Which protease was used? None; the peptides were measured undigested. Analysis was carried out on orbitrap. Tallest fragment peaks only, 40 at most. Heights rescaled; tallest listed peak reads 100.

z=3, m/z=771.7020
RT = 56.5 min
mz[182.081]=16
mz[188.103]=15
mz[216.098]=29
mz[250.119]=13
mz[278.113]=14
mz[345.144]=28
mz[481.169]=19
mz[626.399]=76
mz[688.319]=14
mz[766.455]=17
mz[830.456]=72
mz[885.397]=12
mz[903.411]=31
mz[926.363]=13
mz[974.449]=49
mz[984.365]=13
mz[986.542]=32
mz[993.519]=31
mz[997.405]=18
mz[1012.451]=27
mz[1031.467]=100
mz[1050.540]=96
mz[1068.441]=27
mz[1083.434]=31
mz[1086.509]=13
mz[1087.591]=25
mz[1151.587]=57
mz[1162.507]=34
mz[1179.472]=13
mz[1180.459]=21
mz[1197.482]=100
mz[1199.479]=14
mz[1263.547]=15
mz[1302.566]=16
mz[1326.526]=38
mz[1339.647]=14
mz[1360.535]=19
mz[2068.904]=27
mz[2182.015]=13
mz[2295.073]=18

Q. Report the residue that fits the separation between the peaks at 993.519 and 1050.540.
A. They sit 57.021 apart, and that matches glycine (G) (residue mass 57.021).

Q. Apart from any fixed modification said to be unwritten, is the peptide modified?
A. Affirmative: oxidation on M17.

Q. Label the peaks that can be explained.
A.
y5: 626.399
y7: 830.456
y8: 993.519
y9: 1050.540
y10: 1151.587
y12: 1339.647
b7: 688.319
b9: 903.411
b10: 974.449
b11: 1031.467
b12: 1162.507
b13: 1263.547
b20: 2068.904
y7-64: 766.455
y9-64: 986.542
y10-64: 1087.591
b9-18: 885.397
b14-18: 1302.566
int(TN-28): 188.103
int(TN): 216.098
int(GYG): 278.113

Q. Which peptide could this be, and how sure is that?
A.
- MGTNRGASQAGMTGYGM[Oxidation]PRQIL (99%)